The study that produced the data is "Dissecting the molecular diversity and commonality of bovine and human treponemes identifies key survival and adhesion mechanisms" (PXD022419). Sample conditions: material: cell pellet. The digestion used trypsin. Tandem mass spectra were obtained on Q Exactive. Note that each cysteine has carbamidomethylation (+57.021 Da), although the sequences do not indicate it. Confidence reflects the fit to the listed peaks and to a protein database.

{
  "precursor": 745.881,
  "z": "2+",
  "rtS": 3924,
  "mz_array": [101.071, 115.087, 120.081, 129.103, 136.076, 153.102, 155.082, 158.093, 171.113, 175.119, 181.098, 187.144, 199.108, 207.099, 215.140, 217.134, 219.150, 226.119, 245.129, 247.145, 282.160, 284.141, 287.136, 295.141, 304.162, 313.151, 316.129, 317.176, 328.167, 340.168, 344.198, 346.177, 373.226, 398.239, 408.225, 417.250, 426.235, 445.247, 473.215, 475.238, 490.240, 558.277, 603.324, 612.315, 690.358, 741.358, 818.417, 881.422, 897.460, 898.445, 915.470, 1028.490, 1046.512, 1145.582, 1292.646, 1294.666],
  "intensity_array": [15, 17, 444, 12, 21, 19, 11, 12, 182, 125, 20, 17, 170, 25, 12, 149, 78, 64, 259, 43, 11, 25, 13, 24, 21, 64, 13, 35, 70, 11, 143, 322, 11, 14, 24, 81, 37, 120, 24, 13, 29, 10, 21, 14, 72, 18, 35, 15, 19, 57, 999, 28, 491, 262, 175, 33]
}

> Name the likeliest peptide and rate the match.
TPFVMPQSLWER (0.99)

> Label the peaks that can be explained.
- 915.470: y7
- 1046.512: y8
- 120.081: immonium F
- 346.177: b3
- 1145.582: y9
- 245.129: internal-PF
- 171.113: a2
- 1292.646: y10
- 199.108: b2
- 217.134: internal-PF-CO
- 344.198: internal-PFV
- 175.119: y1
- 445.247: b4
- 417.250: a4
- 219.150: internal-FV-CO
- 690.358: y5
- 328.167: b3-H2O
- 226.119: internal-PQ
- 313.151: internal-PQS
- 898.445: y7-NH3
- 247.145: internal-FV
- 426.235: internal-PQSL
- 818.417: y6
- 490.240: y3
- 473.215: y3-NH3
- 295.141: internal-PQS-H2O
- 304.162: y2
- 603.324: y4
- 181.098: b2-H2O
- 897.460: y7-H2O
- 741.358: internal-PQSLWE
- 101.071: immonium Q
- 612.315: internal-PQSLW
- 316.129: internal-WE
- 475.238: internal-PFVM
- 287.136: y2-NH3
- 158.093: y1-NH3
- 558.277: b5-H2O

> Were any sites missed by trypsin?
None present.

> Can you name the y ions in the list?
y1, y2, y3, y4, y5, y6, y7, y8, y9 and y10.

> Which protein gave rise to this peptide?
Threonine--tRNA ligase (thrS, A0A0B7GZ01, Treponema phagedenis), residues 235 to 246.